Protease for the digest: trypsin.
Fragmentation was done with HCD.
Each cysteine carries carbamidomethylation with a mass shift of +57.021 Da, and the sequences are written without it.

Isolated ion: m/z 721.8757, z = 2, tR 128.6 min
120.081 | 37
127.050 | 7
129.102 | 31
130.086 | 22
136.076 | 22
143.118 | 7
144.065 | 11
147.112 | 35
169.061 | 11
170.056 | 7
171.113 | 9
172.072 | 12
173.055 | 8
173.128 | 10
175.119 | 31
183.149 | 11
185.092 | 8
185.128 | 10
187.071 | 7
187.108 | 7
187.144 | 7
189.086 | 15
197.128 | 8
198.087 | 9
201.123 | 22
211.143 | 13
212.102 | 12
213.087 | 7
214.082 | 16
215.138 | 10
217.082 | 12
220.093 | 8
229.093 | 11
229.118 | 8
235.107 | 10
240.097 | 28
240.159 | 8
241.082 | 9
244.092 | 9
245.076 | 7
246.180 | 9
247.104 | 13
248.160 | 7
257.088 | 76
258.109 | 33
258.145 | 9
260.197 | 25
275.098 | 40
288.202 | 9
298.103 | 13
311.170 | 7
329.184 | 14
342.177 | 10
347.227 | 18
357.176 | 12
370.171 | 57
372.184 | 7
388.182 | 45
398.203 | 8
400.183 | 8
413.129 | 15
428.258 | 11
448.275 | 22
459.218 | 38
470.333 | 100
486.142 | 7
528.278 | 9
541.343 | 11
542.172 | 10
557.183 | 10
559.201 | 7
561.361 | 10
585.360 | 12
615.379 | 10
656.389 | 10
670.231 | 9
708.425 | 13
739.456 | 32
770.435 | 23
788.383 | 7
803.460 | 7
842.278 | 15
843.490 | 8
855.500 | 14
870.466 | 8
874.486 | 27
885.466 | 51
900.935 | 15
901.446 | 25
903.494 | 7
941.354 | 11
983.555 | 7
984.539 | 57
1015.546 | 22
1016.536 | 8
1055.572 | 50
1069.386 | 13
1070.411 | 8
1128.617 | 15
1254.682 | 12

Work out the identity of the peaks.
147.112 [y1 +K]; 260.197 [y2 +L]; 470.333 [y4 +PI]; 585.360 [y5 +D]; 770.435 [y7 +NA]; 885.466 [y8 +D]; 984.539 [y9 +V]; 1055.572 [y10 +A]; 275.098 [b3 +[Carbamyl]-SGS]; 388.182 [b4 +L]; 459.218 [b5 +A]; 129.102 [y1-H2O]; 130.086 [y1-NH3]; 170.056 [b2-H2O]; 257.088 [b3-H2O]; 370.171 [b4-H2O]; 247.104 [a3]; 258.145 [GSL internal]; 329.184 [GSLA internal]; 400.183 [AVDN internal]

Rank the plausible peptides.
[Carbamyl]-SGSLAVDNADPILK - confident

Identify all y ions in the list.
y1, y2, y4, y5, y7, y8, y9 and y10.

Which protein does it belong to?
Glycogen debranching enzyme (AGL, P35573), residues 876 to 889.

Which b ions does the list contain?
b3, b4 and b5.